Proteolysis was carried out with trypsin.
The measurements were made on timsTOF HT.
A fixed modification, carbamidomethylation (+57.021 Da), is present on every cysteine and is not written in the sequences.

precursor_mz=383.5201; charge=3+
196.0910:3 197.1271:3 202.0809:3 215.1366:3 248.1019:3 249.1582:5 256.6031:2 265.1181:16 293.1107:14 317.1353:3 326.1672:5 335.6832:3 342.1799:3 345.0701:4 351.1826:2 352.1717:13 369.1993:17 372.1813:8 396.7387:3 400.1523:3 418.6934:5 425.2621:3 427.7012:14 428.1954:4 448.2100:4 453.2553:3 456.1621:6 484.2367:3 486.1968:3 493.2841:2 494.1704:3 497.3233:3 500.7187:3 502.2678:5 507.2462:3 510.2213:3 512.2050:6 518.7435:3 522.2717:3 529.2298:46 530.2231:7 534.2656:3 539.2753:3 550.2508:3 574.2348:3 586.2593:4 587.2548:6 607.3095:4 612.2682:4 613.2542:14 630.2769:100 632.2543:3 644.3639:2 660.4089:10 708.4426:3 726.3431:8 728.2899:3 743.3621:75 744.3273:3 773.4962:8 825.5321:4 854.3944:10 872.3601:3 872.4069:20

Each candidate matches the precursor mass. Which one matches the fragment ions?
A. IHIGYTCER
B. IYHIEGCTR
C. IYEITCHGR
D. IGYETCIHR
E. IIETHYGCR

Selected: C, IYEITCHGR. Match counts for b and y ions: 1 for A, 1 for B, 7 for C, 1 for D and 0 for E.

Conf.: 99%
Interpreted peaks: a2 = 249.1582 | y4-NH3^2 = 256.6031 | y4^2 = 265.1181 | int(YE) = 293.1107 | y3-NH3 = 352.1717 | y3 = 369.1993 | y6^2 = 372.1813 | y7-H2O^2 = 427.7012 | y7-NH3^2 = 428.1954 | int(YEIT) = 507.2462 | y4-NH3 = 512.2050 | y4 = 529.2298 | y5-H2O = 612.2682 | y5-NH3 = 613.2542 | y5 = 630.2769 | y6 = 743.3621 | y7-H2O = 854.3944 | y7 = 872.4069